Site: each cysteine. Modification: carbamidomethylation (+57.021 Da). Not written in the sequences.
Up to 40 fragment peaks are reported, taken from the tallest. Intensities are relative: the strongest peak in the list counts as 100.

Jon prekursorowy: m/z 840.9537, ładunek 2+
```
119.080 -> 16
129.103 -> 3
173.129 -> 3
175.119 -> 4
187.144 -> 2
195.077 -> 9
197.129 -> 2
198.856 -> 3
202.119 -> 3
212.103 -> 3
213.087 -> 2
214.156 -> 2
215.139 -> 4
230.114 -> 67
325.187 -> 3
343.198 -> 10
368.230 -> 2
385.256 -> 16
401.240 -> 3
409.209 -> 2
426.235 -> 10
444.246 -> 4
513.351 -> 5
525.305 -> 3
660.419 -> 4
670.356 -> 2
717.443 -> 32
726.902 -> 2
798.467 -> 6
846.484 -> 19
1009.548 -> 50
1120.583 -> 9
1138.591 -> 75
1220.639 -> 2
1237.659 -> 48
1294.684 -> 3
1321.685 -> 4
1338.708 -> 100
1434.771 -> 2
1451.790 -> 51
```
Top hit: TQITVEYEGFKPIR - very strong
Calculated monoisotopic mass: 1679.8883 Da | Matched intensity: 91%
Marked peaks:
```
119.080 -> 16 (unknown)
129.103 -> 3 (unknown)
173.129 -> 3 (unknown)
175.119 -> 4 (y1)
187.144 -> 2 (IT-28 internal)
195.077 -> 9 (unknown)
197.129 -> 2 (IT-18 internal)
198.856 -> 3 (unknown)
202.119 -> 3 (a2)
212.103 -> 3 (b2-18)
213.087 -> 2 (b2-17)
214.156 -> 2 (unknown)
215.139 -> 4 (IT internal)
230.114 -> 67 (b2)
325.187 -> 3 (b3-18)
343.198 -> 10 (b3)
368.230 -> 2 (y3-17)
385.256 -> 16 (y3)
401.240 -> 3 (unknown)
409.209 -> 2 (unknown)
426.235 -> 10 (b4-18)
444.246 -> 4 (b4)
513.351 -> 5 (y4)
525.305 -> 3 (b5-18)
660.419 -> 4 (y5)
670.356 -> 2 (unknown)
717.443 -> 32 (y6)
726.902 -> 2 (unknown)
798.467 -> 6 (unknown)
846.484 -> 19 (y7)
1009.548 -> 50 (y8)
1120.583 -> 9 (y9-18)
1138.591 -> 75 (y9)
1220.639 -> 2 (y10-17)
1237.659 -> 48 (y10)
1294.684 -> 3 (unknown)
1321.685 -> 4 (y11-17)
1338.708 -> 100 (y11)
1434.771 -> 2 (y12-17)
1451.790 -> 51 (y12)
```

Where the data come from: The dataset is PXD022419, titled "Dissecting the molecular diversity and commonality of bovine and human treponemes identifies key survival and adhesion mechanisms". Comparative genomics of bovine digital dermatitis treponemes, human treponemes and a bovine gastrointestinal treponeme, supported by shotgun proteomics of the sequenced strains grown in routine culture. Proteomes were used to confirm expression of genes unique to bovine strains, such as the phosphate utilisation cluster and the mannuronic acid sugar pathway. Sample conditions: organism: Treponema phagedenis; material: cell pellet. Proteins were subjected to digestion with trypsin. Instrument used: Q Exactive.